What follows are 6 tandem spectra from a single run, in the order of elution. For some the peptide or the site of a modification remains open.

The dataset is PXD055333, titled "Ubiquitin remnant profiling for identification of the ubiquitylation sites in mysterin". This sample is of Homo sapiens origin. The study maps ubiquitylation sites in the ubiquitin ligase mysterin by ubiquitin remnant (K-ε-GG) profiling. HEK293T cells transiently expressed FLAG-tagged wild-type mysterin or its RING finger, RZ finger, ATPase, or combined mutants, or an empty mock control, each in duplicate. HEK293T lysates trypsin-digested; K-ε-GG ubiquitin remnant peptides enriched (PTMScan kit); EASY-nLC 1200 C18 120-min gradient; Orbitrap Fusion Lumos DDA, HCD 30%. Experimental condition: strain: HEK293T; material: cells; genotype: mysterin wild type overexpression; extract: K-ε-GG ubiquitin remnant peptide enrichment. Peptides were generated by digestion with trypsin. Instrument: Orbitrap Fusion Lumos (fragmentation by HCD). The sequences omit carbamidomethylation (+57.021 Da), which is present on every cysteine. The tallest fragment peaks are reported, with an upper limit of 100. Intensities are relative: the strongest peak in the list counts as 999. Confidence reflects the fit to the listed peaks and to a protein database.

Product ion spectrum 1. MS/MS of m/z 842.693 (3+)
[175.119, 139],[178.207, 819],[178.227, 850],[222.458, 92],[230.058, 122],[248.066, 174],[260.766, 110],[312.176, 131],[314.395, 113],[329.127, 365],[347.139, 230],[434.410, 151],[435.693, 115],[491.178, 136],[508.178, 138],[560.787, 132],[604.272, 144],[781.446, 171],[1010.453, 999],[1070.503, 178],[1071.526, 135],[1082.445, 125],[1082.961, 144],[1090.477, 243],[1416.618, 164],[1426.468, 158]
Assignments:
175.12: y1+
312.18: y2+
781.45: y6+
1070.50: y8+
1010.45: y16++
1090.48: y17++
248.07: b2+
347.14: b3+
230.06: b2-H2O+
329.13: b3-H2O+
491.18: internal PDYD
Possible peptides:
#1 CSVCPDYDLCSVCEGK(gg)GLHR (prob. 90%)
Source protein: Sequestosome-1 (SQSTM1, Q13501)
Neutral mass: 2525.057 Da
Stretches of unproven order: C1-S2, P5-V12, C13-E14, G15-L18

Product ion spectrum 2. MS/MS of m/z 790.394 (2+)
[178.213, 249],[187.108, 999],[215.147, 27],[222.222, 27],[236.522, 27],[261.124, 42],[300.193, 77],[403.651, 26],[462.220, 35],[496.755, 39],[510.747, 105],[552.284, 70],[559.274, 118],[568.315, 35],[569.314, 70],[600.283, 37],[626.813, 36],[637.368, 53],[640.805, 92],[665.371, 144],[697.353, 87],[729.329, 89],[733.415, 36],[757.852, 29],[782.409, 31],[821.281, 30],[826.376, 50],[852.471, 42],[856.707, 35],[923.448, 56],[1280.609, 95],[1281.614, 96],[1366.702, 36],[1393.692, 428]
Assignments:
187.11: y2+
300.19: y3+
600.28: b4+
729.33: b5+
826.38: b6+
462.22: b7++
510.75: b8++
559.27: b9++
1280.61: b10+
640.81: b10++
1393.69: b11+
697.35: b11++
261.12: internal PY
552.28: internal PPPPY
568.32: internal PPPYL
665.37: internal PPPPYL
1281.61: b10+ isotope
Possible peptides:
#1 MPEK(gg)EPPPPYLPA (prob. 98%)
Source protein: Lysosomal-associated transmembrane protein 4A (LAPTM4A, Q15012)
Neutral mass: 1578.773 Da
Stretches of unproven order: M1-K4, P12-A13

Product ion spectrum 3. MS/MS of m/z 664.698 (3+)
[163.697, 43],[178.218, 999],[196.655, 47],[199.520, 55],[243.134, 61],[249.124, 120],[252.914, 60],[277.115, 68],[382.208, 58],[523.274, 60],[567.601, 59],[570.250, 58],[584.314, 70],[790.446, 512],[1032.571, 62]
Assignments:
790.45: y7+
1032.57: y8+
277.12: b2+
249.12: a2+
382.21: internal PGQV
Possible peptides:
#1 EFIESLQLK(gg)PGQVVYK (prob. 60%)
#2 anything else (prob. 40%)
Neutral mass: 1991.072 Da

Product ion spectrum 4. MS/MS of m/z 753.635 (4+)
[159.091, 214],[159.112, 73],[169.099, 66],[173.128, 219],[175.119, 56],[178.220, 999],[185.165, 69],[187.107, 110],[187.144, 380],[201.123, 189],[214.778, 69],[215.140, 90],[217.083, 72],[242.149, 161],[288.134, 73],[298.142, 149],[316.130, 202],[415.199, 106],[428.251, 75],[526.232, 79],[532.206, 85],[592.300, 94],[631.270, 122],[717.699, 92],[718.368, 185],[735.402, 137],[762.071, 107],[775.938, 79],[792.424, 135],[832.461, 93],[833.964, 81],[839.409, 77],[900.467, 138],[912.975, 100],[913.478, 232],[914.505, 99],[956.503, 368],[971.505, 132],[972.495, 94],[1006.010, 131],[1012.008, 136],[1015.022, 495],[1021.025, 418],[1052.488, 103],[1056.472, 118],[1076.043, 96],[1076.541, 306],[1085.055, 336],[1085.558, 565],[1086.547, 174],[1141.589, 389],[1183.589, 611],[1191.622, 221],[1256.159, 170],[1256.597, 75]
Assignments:
159.11: y3++
735.40: y7+
792.42: y8+
1086.55: y10+
1183.59: y11+
592.30: y11++
833.96: y14++
912.98: y16++
956.50: y17++
1021.03: y18++
1085.06: y19++
1141.59: y20++
971.51: y25+++
187.11: b2+
631.27: b5+
201.12: y4-NH3++
718.37: y7-NH3+
1012.01: y18-H2O++
1076.04: y19-H2O++
1076.54: y19-NH3++
169.10: b2-H2O+
298.14: b3-H2O+
217.08: internal SE
242.15: internal IQ
288.13: internal EW-CO
316.13: internal EW
415.20: internal WEV
532.21: internal SEWE
159.09: Imm-W
1085.56: y19++ isotope
Possible peptides:
#1 VSEWEVIQESGTKLK(gg)PMYGPGYTGLK (prob. 55%)
#2 VSEWEVIQESGTK(gg)LKPMYGPGYTGLK (prob. 45%)
Source protein: Ubiquitin carboxyl-terminal hydrolase 13 (USP13, Q92995)
Neutral mass: 3010.511 Da

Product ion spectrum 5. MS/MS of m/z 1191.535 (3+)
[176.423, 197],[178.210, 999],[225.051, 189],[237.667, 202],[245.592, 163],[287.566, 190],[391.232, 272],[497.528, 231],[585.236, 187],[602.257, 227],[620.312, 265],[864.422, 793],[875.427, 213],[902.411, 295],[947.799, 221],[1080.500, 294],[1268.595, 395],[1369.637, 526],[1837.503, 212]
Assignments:
391.23: y3+
620.31: y6+
864.42: y8+
1080.50: y10+
1268.60: y12+
1369.64: y13+
902.41: b8+
Possible peptides:
#1 GADPFK(gg)GDPFQNDPFAEQQTTSTDPFGGDPFK (prob. 60%)
#2 anything else (prob. 40%)
Neutral mass: 3571.583 Da

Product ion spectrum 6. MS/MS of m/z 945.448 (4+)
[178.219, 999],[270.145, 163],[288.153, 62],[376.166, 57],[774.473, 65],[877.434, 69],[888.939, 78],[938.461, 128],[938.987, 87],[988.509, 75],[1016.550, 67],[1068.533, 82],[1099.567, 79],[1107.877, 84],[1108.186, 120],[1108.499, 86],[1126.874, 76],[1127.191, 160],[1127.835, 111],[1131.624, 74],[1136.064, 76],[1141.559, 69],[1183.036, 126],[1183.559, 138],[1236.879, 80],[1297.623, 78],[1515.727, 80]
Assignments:
888.94: y13++
938.46: y14++
1183.04: y18++
288.15: b3+
270.15: b3-H2O+
1297.62: b12-H2O+
Possible peptides:
#1 STVIGPGELWM(ox)QVDDCVVAQNM(ox)HELFLEK(gg)MR (prob. 30%)
#2 STVIGPGELWM(ox)QVDDCVVAQNMHELFLEK(gg)M(ox)R (prob. 25%)
#3 anything else (prob. 45%)
Neutral mass: 3777.763 Da